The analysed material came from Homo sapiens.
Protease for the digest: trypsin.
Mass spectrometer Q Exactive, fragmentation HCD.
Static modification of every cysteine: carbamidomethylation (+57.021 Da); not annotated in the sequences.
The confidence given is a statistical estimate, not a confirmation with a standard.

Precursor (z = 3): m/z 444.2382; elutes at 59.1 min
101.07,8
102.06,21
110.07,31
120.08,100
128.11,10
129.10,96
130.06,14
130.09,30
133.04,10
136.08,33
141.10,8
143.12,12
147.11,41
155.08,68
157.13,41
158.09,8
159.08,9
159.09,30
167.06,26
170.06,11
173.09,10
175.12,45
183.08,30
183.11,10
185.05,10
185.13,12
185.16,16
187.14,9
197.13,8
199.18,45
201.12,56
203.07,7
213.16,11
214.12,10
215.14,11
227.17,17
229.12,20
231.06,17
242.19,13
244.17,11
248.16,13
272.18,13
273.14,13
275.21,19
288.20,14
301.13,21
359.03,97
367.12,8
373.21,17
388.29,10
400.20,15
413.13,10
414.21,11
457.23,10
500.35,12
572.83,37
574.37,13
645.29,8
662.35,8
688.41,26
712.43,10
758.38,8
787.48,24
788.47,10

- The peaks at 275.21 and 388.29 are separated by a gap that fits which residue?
  Delta = 113.08; match: leucine or isoleucine (L/I) (residue mass 113.08).

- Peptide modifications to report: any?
  None to report.

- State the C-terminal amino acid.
  It is lysine (K).

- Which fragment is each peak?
  - y1, 147.11
- y2, 275.21
- y3, 388.29
- y4, 574.37
- y5, 688.41
- y6, 787.48
- y1-H2O, 129.10
- y1-NH3, 130.09
- b2-H2O, 183.08
- b4-H2O, 413.13
- a1, 102.06
- a2, 173.09
- imm(W), 159.09

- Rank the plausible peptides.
  1. EADDIVNWLKK	0.99